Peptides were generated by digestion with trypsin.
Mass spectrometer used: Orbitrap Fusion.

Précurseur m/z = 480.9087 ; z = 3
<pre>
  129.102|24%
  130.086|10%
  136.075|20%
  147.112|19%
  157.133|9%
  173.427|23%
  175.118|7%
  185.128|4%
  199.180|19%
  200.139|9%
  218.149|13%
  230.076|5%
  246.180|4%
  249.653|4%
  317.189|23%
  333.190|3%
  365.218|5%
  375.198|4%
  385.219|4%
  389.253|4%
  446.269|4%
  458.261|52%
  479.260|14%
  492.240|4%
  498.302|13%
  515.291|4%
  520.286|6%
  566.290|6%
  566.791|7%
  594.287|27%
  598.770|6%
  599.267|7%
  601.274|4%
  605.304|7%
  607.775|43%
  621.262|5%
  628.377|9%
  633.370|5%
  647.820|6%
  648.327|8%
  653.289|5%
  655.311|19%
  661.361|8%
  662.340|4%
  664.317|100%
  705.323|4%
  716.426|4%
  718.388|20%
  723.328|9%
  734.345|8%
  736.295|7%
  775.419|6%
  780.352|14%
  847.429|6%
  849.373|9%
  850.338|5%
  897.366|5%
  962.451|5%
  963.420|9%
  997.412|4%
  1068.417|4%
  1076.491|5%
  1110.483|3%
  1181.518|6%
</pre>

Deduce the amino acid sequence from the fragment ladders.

The precursor m/z of 480.9087 at charge 3+ translates to a neutral mass of 1439.704 Da.

y ions, from the C-terminus, starting at water plus a proton (19.018):
y1 147.112: +128.094 = K
y2 218.149: +71.037 = A
y3 365.218: +147.069 = F
y4 479.260: +114.042 = N
y5 594.287: +115.027 = D
y6 723.328: +129.041 = E
y7 780.352: +57.024 = G
Difference between MH+ and the last y ion: 660.36 = residues not identified by this step

We read the b series from the N-terminus, starting from a proton (1.007):
b? 498.302: +497.295 = residues not identified by this step
b? 661.361: +163.059 = Y
b? 718.388: +57.027 = G
b? 847.429: +129.041 = E
b? 962.451: +115.022 = D
b? 1076.491: +114.040 = N
Going from the last b ion to the whole peptide (MH+ minus water): 346.21 = residues not identified by this step

Partial sequence: [gap 497.295]YGEDNFAK.

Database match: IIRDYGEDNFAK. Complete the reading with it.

- IIRD: calculated 497.296, observed 497.295
The whole peptide comes to 1439.704 Da, against 1439.704 measured.

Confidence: 99%
Peak labels: {"y1-H2O": 129.102, "y1-NH3": 130.086, "imm(Y)": 136.075, "y1": 147.112, "a2": 199.180, "y2-H2O": 200.139, "y2": 218.149, "internal-DN": 230.076, "b4++": 249.653, "y3": 365.218, "internal-IRD": 385.219, "y4": 479.260, "b4": 498.302, "y5": 594.287, "y10-H2O++": 598.770, "y10-NH3++": 599.267, "y10++": 607.775, "a5": 633.370, "y11-H2O++": 655.311, "b5": 661.361, "y11++": 664.317, "y6-H2O": 705.323, "b6": 718.388, "y6": 723.328, "y7": 780.352, "b7": 847.429, "b8": 962.451, "b9": 1076.491}